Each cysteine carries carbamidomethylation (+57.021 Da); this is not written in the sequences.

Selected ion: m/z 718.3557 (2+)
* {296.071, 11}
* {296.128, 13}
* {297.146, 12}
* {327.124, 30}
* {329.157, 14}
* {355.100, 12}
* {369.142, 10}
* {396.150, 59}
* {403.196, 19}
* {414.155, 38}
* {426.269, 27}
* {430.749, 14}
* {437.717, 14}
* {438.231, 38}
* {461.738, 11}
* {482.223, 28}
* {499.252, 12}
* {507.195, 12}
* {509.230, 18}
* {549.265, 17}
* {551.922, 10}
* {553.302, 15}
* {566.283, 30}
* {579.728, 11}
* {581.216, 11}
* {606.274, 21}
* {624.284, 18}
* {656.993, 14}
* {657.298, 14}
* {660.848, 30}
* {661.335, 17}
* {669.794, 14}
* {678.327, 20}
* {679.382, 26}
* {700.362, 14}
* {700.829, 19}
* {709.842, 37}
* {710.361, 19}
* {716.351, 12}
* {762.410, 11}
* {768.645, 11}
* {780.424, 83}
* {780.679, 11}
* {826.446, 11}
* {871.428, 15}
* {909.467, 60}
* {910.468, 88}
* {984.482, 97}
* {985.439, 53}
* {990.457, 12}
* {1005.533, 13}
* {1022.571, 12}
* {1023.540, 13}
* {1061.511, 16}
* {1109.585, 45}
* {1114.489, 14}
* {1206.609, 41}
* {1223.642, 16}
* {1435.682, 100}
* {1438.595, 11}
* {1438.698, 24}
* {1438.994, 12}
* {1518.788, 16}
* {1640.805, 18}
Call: DPNSIETLQSFGK
Posterior probability: 0.99
PTMs: none
Chemical formula: C62H98N16O23
Error: -1.5 ppm
Matched intensity: 39%
Cleavages seen: 9 of 12
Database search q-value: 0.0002
Species: Mus musculus
Precursor neutral mass: 1434.697 Da
Explained peaks: 327.124 b3 | 396.150 b4-18 | 414.155 b4 | 438.231 y4 | 509.230 b5-18 | 549.265 y5-17 | 566.283 y5 | 660.848 y12^2 | 679.382 y6 | 709.842 precursor-17^2 | 762.410 y7-18 | 780.424 y7 | 909.467 y8 | 1005.533 y9-17 | 1022.571 y9 | 1109.585 y10 | 1206.609 y11-17 | 1223.642 y11

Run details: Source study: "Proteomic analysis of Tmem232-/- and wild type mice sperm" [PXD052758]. The sample is from Mus musculus. The proteins were cleaved with trypsin. The mass spectrometer used for acquisition was timsTOF Pro. Charge deconvolution was applied to those fragments whose charge was readable.